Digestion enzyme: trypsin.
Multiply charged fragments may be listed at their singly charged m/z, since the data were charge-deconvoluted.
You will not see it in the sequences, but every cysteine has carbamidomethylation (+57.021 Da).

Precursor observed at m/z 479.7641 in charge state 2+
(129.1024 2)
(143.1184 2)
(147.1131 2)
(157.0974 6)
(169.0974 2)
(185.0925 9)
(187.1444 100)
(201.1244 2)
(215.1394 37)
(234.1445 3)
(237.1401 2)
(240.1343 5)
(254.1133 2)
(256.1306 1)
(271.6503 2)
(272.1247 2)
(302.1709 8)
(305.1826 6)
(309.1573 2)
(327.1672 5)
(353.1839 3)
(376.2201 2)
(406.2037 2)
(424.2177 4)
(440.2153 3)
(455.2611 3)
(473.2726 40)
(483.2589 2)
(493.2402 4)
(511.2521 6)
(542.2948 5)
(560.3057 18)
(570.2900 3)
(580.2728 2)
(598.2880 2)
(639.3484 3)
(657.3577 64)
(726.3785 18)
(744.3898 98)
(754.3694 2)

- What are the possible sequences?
  - TLSPSPAASK, firm, 99%

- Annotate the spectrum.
  187.1444 is a2; 744.3898 is y8; 657.3577 is y7; 473.2726 is y5; 215.1394 is b2; 560.3057 is y6; 726.3785 is y8-H2O; 185.0925 is int SP; 302.1709 is b3; 511.2521 is int PSPAAS; 157.0974 is int SP-CO; 305.1826 is y3; 327.1672 is int SPAA; 542.2948 is y6-H2O; 240.1343 is int PAA; 424.2177 is int PSPAA; 234.1445 is y2; 353.1839 is int PSPA; 455.2611 is y5-H2O; 639.3484 is y7-H2O; 272.1247 is int SPS; 237.1401 is y5++; 169.0974 is int PA; 254.1133 is int SPS-H2O; 271.6503 is y6-H2O++; 147.1131 is y1; 129.1024 is y1-H2O; 376.2201 is y4; 201.1244 is int LS; 256.1306 is int SPA

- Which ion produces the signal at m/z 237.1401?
  m/z 237.1401 represents y5++, namely the last 5 residues (PAASK), charge 2+.

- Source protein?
  Uncharacterized abhydrolase domain-containing protein DDB_G0269086-like (LOC113499605, A0A7E5W617, Trichoplusia ni), residues 379 to 388.

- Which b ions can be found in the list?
  b2 and b3.